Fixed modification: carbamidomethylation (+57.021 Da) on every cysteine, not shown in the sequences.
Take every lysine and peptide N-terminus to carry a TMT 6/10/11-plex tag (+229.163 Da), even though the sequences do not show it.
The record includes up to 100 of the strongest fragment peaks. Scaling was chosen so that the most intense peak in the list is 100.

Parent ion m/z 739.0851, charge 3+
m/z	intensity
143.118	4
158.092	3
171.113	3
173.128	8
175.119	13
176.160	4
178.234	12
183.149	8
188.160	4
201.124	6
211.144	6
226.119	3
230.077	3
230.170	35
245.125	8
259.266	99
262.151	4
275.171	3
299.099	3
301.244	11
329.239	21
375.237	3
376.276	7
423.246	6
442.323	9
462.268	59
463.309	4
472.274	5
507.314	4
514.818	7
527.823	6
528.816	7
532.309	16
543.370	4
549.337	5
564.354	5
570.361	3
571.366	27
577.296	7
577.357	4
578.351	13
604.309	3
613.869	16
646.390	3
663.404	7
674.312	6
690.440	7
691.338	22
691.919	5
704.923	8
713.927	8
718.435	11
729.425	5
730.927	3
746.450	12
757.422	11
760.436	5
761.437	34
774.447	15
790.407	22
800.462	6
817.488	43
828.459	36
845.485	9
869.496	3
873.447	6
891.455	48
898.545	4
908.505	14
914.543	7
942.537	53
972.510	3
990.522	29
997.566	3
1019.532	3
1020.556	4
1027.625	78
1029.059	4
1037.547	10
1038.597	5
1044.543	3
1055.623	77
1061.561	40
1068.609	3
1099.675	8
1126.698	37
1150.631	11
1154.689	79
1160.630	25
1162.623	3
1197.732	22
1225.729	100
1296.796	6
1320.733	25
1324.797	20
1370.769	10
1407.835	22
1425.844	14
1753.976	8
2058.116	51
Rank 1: YRPQAPIVAVTVNDSISR, firm
Modified residues: only the fixed ones
Molecular formula: C95[13C]4H164N27[15N]O29
Mass error: +0.5 ppm
Explained intensity: 67%
Backbone bonds with an ion: 16 of 17
Organism: Bacillus subtilis
Precursor neutral mass: 2214.233 Da
Peak annotations:
  143.118 int(VA-CO)
  158.092 y1-NH3
  171.113 int(VA)
  173.128 int(VT-CO)
  175.119 y1
  183.149 int(PI-CO)
  201.124 int(VT)
  211.144 int(PI)
  226.119 int(PQ)
  230.077 int(ND)
  230.170 tag ion
  245.125 y2-NH3
  262.151 y2
  275.171 b2²⁺
  375.237 y3
  423.246 b5²⁺
  462.268 y4
  532.309 b2-NH3
  549.337 b2
  577.296 y5
  646.390 b3
  674.312 y6-NH3
  691.338 y6
  746.450 a4
  757.422 b4-NH3
  774.447 b4
  790.407 y7
  817.488 a5
  828.459 b5-NH3
  845.485 b5
  873.447 y8-H2O
  891.455 y8
  914.543 a6
  942.537 b6
  972.510 y9-H2O
  990.522 y9
  1027.625 a7
  1038.597 b7-NH3
  1044.543 y10-NH3
  1055.623 b7
  1061.561 y10
  1126.698 a8
  1154.689 b8
  1160.630 y11
  1197.732 a9
  1225.729 b9
  1296.796 a10
  1324.797 b10
  1370.769 y13
  1407.835 b11-H2O
  1425.844 b11
  1753.976 b14

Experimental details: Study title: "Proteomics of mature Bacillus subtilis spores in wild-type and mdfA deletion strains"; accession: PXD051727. Source species: Bacillus subtilis PY79. Protease: trypsin. Tandem mass spectra were obtained on Orbitrap Fusion.